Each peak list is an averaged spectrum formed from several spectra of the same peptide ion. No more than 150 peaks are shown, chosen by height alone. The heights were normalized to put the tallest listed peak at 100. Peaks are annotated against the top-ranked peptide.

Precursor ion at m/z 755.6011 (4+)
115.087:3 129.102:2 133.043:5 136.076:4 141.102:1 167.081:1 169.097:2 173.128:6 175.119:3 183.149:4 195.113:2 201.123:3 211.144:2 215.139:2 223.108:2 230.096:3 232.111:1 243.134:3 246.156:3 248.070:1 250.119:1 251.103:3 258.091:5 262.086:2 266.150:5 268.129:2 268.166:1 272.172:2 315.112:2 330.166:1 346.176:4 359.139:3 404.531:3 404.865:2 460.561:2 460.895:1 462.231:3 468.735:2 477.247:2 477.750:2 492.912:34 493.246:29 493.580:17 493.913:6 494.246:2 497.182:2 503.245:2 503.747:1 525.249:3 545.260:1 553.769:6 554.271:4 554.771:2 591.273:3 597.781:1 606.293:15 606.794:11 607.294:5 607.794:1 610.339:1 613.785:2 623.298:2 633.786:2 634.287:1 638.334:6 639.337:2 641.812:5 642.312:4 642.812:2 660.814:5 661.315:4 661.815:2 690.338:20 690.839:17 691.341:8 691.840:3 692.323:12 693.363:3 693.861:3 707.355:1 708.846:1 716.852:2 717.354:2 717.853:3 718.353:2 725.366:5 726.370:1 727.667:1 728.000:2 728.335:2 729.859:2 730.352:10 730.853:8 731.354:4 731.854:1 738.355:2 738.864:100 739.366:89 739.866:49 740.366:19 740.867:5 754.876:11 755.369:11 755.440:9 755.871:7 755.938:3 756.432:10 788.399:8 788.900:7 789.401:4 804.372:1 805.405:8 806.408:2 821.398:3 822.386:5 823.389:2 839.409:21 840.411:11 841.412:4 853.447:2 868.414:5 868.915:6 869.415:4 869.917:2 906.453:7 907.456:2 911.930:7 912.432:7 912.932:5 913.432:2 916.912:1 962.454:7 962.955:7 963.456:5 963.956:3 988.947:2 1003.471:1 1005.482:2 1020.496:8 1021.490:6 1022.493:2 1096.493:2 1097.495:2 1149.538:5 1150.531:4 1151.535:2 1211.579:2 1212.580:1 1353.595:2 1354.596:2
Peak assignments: 175.12 = y(1); 272.17 = y(2); 853.45 = y(7); 1211.58 = y(10); 606.29 = y(10)²⁺; 404.53 = y(10)³⁺; 641.81 = y(11)²⁺; 690.34 = y(12)²⁺; 460.56 = y(12)³⁺; 738.86 = y(13)²⁺; 492.91 = y(13)³⁺; 788.40 = y(14)²⁺; 868.41 = y(15)²⁺; 911.93 = y(16)²⁺; 962.45 = y(17)²⁺; 727.67 = y(19)³⁺; 211.14 = b(2); 268.17 = b(3); 525.25 = b(5); 638.33 = b(6); 725.37 = b(7); 839.41 = b(8); 1096.49 = b(10); 597.78 = y(10)-NH3²⁺; 729.86 = y(13)-H2O²⁺; 730.35 = y(13)-NH3²⁺; 707.36 = b(7)-H2O; 821.40 = b(8)-H2O; 822.39 = b(8)-NH3; 183.15 = a(2); 610.34 = a(6); 141.10 = internal PA-CO; 169.10 = internal PA; 173.13 = internal LS-CO; 195.11 = internal PP; 201.12 = internal LS; 230.10 = internal PC(cam)-CO; 248.07 = internal SC(cam); 258.09 = internal PC(cam); 262.09 = internal C(cam)T; 266.15 = internal PPA; 315.11 = internal GPC(cam); 359.14 = internal PC(cam)T; 133.04 = immonium C(cam); 404.87 = y(10)³⁺ M+1; 460.90 = y(12)³⁺ M+1; 493.25 = y(13)³⁺ M+1; 493.58 = y(13)³⁺ M+2; 493.91 = y(13)³⁺ M+3; 606.79 = y(10)²⁺ M+1; 607.29 = y(10)²⁺ M+2; 607.79 = y(10)²⁺ M+3; 639.34 = b(6) M+1; 642.31 = y(11)²⁺ M+1; 642.81 = y(11)²⁺ M+2; 690.84 = y(12)²⁺ M+1; 691.34 = y(12)²⁺ M+2; 691.84 = y(12)²⁺ M+3; 726.37 = b(7) M+1; 728.00 = y(19)³⁺ M+1; 728.34 = y(19)³⁺ M+2; 730.85 = y(13)-NH3²⁺ M+1; 731.35 = y(13)-NH3²⁺ M+2; 731.85 = y(13)-NH3²⁺ M+3; 739.37 = y(13)²⁺ M+1; 739.87 = y(13)²⁺ M+2; 740.37 = y(13)²⁺ M+3; 788.90 = y(14)²⁺ M+1; 789.40 = y(14)²⁺ M+2; 823.39 = b(8)-NH3 M+1; 840.41 = b(8) M+1; 841.41 = b(8) M+2; 868.92 = y(15)²⁺ M+1; 869.42 = y(15)²⁺ M+2; 869.92 = y(15)²⁺ M+3; 912.43 = y(16)²⁺ M+1; 912.93 = y(16)²⁺ M+2; 913.43 = y(16)²⁺ M+3; 962.96 = y(17)²⁺ M+1; 963.46 = y(17)²⁺ M+2; 963.96 = y(17)²⁺ M+3; 1097.50 = b(10) M+1; 1212.58 = y(10) M+1
Call: PIGPC(cam)LSNPC(cam)TSC(cam)VPPAPC(cam)TPC(cam)APRPR
Probability: 0.99
Alternatives: -
Modifications: carbamidomethylation on C5, carbamidomethylation on C10, carbamidomethylation on C13, carbamidomethylation on C19 and carbamidomethylation on C22
Monoisotopic mass: 3018.3755 Da
Bonds covered: 17 of 26
From protein: Keratin, type I cuticular Ha1 (KRT31, Q15323)
Species: Homo sapiens

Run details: Biological source: Homo sapiens. Fragment ions were generated by HCD.